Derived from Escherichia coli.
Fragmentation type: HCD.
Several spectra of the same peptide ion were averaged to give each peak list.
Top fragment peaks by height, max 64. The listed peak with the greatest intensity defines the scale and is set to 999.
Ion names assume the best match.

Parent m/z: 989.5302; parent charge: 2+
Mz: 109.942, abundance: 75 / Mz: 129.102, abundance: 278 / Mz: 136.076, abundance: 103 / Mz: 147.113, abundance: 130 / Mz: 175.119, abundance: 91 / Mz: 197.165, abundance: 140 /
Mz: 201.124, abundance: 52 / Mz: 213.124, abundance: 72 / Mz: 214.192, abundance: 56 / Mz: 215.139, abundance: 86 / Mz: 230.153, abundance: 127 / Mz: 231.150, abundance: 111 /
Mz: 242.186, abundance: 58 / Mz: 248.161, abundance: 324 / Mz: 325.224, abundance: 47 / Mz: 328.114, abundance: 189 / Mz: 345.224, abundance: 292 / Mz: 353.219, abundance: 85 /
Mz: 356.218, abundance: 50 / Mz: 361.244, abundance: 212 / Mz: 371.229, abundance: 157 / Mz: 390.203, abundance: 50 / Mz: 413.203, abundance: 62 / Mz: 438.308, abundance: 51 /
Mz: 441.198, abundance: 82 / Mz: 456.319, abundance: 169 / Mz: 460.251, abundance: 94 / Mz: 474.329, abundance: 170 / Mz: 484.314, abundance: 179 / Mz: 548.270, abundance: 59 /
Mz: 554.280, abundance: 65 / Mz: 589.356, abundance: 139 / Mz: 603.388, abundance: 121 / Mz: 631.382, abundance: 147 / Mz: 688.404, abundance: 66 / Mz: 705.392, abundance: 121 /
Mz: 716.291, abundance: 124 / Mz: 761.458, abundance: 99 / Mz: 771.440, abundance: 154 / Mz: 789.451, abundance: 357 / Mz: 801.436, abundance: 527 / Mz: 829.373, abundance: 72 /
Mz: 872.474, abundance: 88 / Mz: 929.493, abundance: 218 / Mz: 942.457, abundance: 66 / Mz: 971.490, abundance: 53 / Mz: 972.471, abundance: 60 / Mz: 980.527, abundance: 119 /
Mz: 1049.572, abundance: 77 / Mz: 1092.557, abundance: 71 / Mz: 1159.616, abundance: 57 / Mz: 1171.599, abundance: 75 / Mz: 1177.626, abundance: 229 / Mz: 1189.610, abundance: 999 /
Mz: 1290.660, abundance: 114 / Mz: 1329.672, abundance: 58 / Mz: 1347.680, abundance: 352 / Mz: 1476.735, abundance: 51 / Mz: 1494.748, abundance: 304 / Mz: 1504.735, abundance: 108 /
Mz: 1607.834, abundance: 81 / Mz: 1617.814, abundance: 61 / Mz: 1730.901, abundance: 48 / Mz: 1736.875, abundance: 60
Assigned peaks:
147.11 y(1)
248.16 y(2)
361.24 y(3)
474.33 y(4)
589.36 y(5)
801.44 y(7)
872.47 y(8)
929.49 y(9)
1092.56 y(10)
1189.61 y(11)
1290.66 y(12)
1347.68 y(13)
1494.75 y(14)
1607.83 y(15)
1736.88 y(16)
242.19 b(2)
371.23 b(3)
484.31 b(4)
631.38 b(5)
688.40 b(6)
789.45 b(7)
1049.57 b(9)
1177.63 b(11)
1504.74 b(14)
1617.81 b(15)
1730.90 b(16)
129.10 y(1)-H2O
230.15 y(2)-H2O
456.32 y(4)-H2O
1171.60 y(11)-H2O
1329.67 y(13)-H2O
1476.74 y(14)-H2O
353.22 b(3)-H2O
771.44 b(7)-H2O
1159.62 b(11)-H2O
214.19 a(2)
603.39 a(5)
761.46 a(7)
980.53 precursor-H2O++
215.14 LT internal
328.11 PDD internal
356.22 IEI internal
390.20 EIF internal
441.20 PDDI internal
554.28 PDDIL internal
136.08 imm Y
Best candidate: KIEIFGTPYGAPDDILTK
How sure: very high, 99%
Calculated mass: 1977.0459 Da; Matched intensity: 82%; Order taken from the database: K1-I2, P12-D13